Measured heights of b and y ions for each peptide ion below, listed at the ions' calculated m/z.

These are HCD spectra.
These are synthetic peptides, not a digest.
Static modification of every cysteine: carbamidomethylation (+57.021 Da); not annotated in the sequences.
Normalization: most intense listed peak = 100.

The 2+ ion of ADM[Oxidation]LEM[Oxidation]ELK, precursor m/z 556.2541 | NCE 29
147.113 <38> y1
187.071 <22> b2
260.197 <34> y2
334.107 <55> b3
389.239 <10> y3
389.704 <1> y6^2+
447.191 <5> b4
463.222 <51> y7^2+
520.736 <22> y8^2+
536.275 <36> y4
576.233 <5> b5
665.317 <90> y5
723.269 <2> b6
778.401 <100> y6
852.311 <5> b7
925.437 <29> y7
965.395 <4> b8
1040.464 <6> y8

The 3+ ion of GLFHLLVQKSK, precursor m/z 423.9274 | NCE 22
147.113 <2> y1
171.113 <19> b2
234.145 <4> y2
245.653 <3> y4^2+
295.187 <7> y5^2+
341.208 <6> b6^2+
351.729 <2> y6^2+
362.240 <7> y3
390.742 <3> b7^2+
408.271 <6> y7^2+
455.240 <2> b4
476.801 <25> y8^2+
490.298 <18> y4
550.335 <100> y9^2+
568.324 <4> b5
589.367 <9> y5
681.408 <11> b6
702.451 <3> y6
780.477 <3> b7
815.535 <5> y7

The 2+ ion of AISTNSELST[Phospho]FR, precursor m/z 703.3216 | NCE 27
175.119 <16> y1
185.128 <61> b2
272.160 <21> b3
322.187 <35> y2
487.251 <5> b5
503.201 <9> y3
517.221 <6> y8^2+
567.745 <6> y9^2+
574.283 <5> b6
590.233 <34> y4
611.261 <20> y10^2+
667.803 <4> y11^2+
816.410 <5> b8
832.360 <22> y6
919.392 <63> y7
1033.435 <50> y8
1134.483 <31> y9
1221.515 <100> y10

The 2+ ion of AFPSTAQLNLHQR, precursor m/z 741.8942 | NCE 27
175.119 <2> y1
219.113 <3> b2
303.178 <3> y2
440.236 <4> y3
540.799 <4> y9^2+
553.320 <2> y4
584.315 <2> y10^2+
632.841 <100> y11^2+
667.363 <6> y5
706.376 <5> y12^2+
780.448 <5> y6
908.506 <6> y7
979.543 <6> y8
1080.591 <3> y9
1167.623 <4> y10
1264.676 <8> y11

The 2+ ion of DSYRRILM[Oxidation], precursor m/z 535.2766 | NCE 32
166.053 <45> y1
203.066 <6> b2
279.137 <15> y2
339.670 <15> b5^2+
392.221 <1> y3
396.212 <14> b6^2+
452.754 <46> b7^2+
477.763 <100> y7^2+
522.231 <2> b4
548.323 <5> y4
678.332 <2> b5
904.500 <6> b7

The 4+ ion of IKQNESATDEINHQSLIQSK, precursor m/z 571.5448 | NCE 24
147.113 <1> y1
234.145 <5> y2
242.186 <7> b2
307.169 <12> b5^2+
350.685 <13> b6^2+
362.203 <5> y3
370.245 <1> b3
386.203 <7> b7^2+
436.727 <7> b8^2+
470.764 <5> y8^2+
475.287 <7> y4
484.288 <1> b4
494.241 <7> b9^2+
504.927 <22> y13^3+
527.786 <17> y9^2+
528.606 <3> y14^3+
584.328 <21> y10^2+
588.372 <3> y5
613.330 <7> b5
648.849 <33> y11^2+
675.404 <8> y6
681.331 <3> y18^3+
700.362 <8> b6
706.362 <83> y12^2+
724.029 <21> y19^3+
756.886 <100> y13^2+
771.400 <17> b7
792.405 <43> y14^2+
803.462 <3> y7
835.921 <24> y15^2+
872.447 <3> b8
940.521 <3> y8
1054.564 <1> y9